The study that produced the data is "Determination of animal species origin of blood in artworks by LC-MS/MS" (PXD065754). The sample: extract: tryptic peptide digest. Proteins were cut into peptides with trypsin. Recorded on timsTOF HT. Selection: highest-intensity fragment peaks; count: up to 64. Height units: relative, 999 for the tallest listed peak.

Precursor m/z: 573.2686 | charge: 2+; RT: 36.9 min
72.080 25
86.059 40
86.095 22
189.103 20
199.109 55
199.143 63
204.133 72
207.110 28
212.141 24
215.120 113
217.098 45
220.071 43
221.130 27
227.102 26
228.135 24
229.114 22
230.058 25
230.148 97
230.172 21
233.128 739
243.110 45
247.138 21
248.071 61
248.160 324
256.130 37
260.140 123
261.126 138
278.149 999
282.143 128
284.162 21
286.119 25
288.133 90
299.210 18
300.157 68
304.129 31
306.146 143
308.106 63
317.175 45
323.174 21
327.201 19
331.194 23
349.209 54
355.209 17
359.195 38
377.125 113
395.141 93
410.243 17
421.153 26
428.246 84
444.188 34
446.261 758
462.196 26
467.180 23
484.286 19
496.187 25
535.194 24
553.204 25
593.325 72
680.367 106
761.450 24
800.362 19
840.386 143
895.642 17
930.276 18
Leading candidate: (cam)-TFC(cam)SFPTTK
Reliability: 0.75
Precursor neutral mass: 1144.523 Da
What each peak is:
y(2) +TK	248.160
y(3) +T	349.209
y(4) +P	446.261
y(5) +F	593.325
y(6) +S	680.367
y(7) +C(cam)	840.386
b(2) +(cam)-TF	306.146
b(4) +C(cam)S	553.204
y(2)-H2O	230.148
y(3)-H2O	331.194
y(4)-H2O	428.246
y(4)-NH3²⁺	215.120
b(2)-H2O	288.133
b(4)-H2O	535.194
a(2)	278.149
int PT	199.109
int C(cam)S-H2O	230.058
int C(cam)S	248.071
int PTT-H2O	282.143
int PTT	300.157
int FC(cam)	308.106
int FC(cam)S-H2O	377.125
int FC(cam)S	395.141